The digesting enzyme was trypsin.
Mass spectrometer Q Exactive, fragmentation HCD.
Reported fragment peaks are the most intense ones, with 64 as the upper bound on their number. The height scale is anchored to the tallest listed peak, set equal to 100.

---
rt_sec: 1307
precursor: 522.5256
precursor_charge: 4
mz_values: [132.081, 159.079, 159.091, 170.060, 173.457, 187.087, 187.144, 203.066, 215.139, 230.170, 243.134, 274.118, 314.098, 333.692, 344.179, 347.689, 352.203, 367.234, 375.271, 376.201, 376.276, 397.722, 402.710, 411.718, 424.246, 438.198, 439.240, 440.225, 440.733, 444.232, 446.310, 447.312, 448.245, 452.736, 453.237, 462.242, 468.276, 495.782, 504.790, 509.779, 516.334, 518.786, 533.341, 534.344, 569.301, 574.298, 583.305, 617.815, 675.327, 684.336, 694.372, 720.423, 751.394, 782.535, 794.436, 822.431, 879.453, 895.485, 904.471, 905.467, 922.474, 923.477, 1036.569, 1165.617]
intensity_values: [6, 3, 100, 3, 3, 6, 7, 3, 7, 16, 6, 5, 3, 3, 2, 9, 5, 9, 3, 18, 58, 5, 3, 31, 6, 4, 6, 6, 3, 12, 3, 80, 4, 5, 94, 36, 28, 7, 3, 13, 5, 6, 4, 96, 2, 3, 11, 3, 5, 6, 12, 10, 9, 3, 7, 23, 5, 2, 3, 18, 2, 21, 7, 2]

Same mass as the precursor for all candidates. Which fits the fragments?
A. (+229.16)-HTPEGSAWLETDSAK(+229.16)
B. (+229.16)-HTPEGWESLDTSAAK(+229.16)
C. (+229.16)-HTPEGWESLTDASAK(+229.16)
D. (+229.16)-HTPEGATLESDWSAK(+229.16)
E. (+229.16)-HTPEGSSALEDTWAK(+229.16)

Answer: D
Tally of matched b and y ions: 10 for A, 8 for B, 11 for C, 18 for D and 8 for E.

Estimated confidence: very high
What each peak is: immonium W at 159.091, int TL-CO at 187.144, int SD at 203.066, int TL at 215.139, cleaved tag at 230.170, int LE at 243.134, int WS at 274.118, int TLE at 344.179, b4(2+) at 347.689, y4-NH3(2+) at 352.203, b5(2+) at 376.201, y1 at 376.276, b6-H2O(2+) at 402.710, b6(2+) at 411.718, y2 at 447.312, y6-H2O(2+) at 452.736, b7-H2O(2+) at 453.237, b7(2+) at 462.242, b2 at 468.276, b8-H2O(2+) at 509.779, y3-H2O at 516.334, b8(2+) at 518.786, y3 at 534.344, b9-H2O(2+) at 574.298, b9(2+) at 583.305, b10-H2O(2+) at 617.815, b11-H2O(2+) at 675.327, b11(2+) at 684.336, b4 at 694.372, y4 at 720.423, b5 at 751.394, a6 at 794.436, b6 at 822.431, a7 at 895.485, y6-H2O at 904.471, b7-H2O at 905.467, y6 at 922.474, b7 at 923.477, b8 at 1036.569